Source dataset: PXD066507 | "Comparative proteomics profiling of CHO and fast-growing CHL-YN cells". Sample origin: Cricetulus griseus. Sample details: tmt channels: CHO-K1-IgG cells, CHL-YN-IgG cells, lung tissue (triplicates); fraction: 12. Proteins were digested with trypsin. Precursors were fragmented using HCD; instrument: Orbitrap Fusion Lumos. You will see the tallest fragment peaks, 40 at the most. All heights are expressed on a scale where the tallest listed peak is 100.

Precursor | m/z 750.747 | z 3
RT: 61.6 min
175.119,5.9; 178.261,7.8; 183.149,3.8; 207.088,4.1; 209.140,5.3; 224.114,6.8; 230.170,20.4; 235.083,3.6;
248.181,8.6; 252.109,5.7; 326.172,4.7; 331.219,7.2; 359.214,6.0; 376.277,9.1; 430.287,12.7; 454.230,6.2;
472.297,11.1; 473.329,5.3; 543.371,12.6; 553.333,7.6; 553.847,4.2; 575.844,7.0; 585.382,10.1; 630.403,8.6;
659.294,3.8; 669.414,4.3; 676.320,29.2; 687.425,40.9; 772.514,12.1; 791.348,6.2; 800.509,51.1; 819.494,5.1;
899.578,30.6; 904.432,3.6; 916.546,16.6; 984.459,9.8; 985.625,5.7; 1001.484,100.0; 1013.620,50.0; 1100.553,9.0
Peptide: (tmt)-TVISGLVNHVPLDQMQNR, 99%
Intensity explained: 81%
Cleavages seen: 14 of 17
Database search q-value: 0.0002
Measured neutral mass: 2249.219 Da
Order not shown by the fragments: Q14-N17
Fragment assignments: y(1) = 175.12; y(5) = 676.32; y(6) = 791.35; y(7) = 904.43; y(8) = 1001.48; y(9) = 1100.55; b(1) = 331.22; b(2) = 430.29; b(3) = 543.37; b(4) = 630.40; b(5) = 687.43; b(6) = 800.51; b(7) = 899.58; b(8) = 1013.62; b(9)^2 = 575.84; y(5)-NH3 = 659.29; y(8)-NH3 = 984.46; b(5)-H2O = 669.41; a(6) = 772.51; a(8) = 985.63; NH-CO internal = 224.11; NH internal = 252.11; PLD internal = 326.17; PLDQ internal = 454.23; whole tag = 230.17